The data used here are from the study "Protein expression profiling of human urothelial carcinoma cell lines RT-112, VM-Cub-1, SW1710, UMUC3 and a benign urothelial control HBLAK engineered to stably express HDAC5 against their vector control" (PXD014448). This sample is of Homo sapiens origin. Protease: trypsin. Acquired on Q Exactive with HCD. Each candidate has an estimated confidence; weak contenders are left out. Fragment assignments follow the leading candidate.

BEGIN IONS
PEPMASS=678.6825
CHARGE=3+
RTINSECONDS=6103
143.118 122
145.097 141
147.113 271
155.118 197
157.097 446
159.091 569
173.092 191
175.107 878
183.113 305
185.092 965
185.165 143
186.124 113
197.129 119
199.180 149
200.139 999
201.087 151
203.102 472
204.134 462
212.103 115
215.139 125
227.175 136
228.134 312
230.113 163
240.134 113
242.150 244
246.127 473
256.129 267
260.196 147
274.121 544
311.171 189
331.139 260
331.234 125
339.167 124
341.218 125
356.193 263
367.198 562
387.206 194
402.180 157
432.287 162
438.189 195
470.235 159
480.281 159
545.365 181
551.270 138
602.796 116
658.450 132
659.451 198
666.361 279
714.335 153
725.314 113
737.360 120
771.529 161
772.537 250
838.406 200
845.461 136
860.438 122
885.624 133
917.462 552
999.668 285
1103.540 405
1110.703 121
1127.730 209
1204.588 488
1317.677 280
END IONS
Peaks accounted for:
- y1, 147.113
- y2, 204.134
- y3, 367.198
- y4, 480.281
- y5, 666.361
- y7, 860.438
- y8, 917.462
- y9, 1103.540
- y10, 1204.588
- y10++, 602.796
- y11, 1317.677
- b2, 203.102
- y2-H2O, 186.124
- b2-H2O, 185.092
- b3-H2O, 256.129
- a2, 175.107
- internal TA-CO, 145.097
- internal TA, 173.092
- internal LT-H2O, 197.129
- internal LL-CO, 199.180
- internal TAG-H2O, 212.103
- internal LT, 215.139
- internal LL, 227.175
- internal TAG, 230.113
- internal AGL, 242.150
- internal LC[+57.0215]-CO, 246.127
- internal LC[+57.0215], 274.121
- internal LC[+57.0215]L, 387.206
- internal AGLC[+57.0215], 402.180
- internal WGGH, 438.189
- immonium W, 159.091
First choice: TTAGLC[+57.0215]LLTWGGHWLYGK
Posterior probability: 0.99
Calculated mass: 2033.0193 Da; Precursor error: +3.1 ppm; Share of listed intensity explained: 59%; Observed mass: 2033.026 Da; Stretches of unproven order: A3-L7, G12-H13
Likely interfering peptide: NLQNLLILTAIK, 2+, precursor 677.43. Ions: b2 228.134, y2 260.196, y3 331.234, b3 356.193, b4 470.235, y5 545.365, y6 658.450, y7 771.529